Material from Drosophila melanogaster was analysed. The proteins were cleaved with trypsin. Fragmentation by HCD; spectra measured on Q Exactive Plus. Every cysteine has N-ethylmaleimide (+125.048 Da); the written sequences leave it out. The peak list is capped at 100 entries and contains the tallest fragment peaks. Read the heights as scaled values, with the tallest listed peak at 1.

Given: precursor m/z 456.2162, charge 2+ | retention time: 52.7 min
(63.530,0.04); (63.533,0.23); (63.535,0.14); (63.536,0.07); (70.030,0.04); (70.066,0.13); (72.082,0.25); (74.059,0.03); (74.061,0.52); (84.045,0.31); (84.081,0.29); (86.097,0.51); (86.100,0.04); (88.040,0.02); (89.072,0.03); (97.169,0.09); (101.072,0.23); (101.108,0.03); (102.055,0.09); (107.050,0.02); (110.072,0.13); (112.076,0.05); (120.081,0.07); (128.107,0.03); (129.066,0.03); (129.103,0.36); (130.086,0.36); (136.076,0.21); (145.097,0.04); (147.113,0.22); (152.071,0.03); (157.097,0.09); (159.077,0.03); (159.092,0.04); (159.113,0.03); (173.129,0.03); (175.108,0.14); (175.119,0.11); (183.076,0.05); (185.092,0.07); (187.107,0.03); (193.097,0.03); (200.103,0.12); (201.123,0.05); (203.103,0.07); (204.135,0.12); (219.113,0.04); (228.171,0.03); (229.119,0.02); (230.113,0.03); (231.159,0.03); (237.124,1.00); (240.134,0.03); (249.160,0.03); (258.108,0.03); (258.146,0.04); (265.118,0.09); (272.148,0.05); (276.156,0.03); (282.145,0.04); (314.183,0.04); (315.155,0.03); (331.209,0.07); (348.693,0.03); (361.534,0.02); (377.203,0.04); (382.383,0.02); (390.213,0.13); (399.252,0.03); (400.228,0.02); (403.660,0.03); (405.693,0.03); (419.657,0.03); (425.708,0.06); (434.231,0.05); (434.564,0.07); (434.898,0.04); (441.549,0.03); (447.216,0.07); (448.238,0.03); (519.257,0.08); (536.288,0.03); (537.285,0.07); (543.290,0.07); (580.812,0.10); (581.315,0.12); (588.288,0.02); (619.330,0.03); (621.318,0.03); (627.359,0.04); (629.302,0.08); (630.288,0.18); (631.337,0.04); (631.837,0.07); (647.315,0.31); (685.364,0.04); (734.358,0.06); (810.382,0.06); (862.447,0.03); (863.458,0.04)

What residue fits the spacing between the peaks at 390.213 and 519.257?
The spacing of 129.044 matches glutamate (E), whose residue mass is 129.043.

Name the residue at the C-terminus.
Lysine (K)

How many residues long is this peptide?
Residue count: 7.

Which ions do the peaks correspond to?
147.11 (y1 +K) | 204.14 (y2 +G) | 390.21 (y3 +W) | 519.26 (y4 +E) | 647.32 (y5 +Q) | 810.38 (y6 +Y) | 405.69 (y6^2) | 265.12 (b2 +TY) | 129.10 (y1-18) | 130.09 (y1-17) | 187.11 (y2-17) | 629.30 (y5-18) | 630.29 (y5-17) | 315.16 (y5-18^2) | 74.06 (a1) | 237.12 (a2) | 447.22 (precursor-18^2) | 84.05 (imm(E-18)) | 84.08 (imm(K-17)) | 101.07 (imm(Q)) | 101.11 (imm(K)) | 102.06 (imm(E)) | 136.08 (imm(Y)) | 159.09 (imm(W))

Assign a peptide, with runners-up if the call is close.
1) TYQEWGK: 0.99
Probably mixed in: TTAQVKDELTEK/3 at m/z 454.91, with 203.10 (b2) | 276.16 (y2) | 377.20 (y3) | 619.33 (y5) | 734.36 (y6) | 862.45 (y7)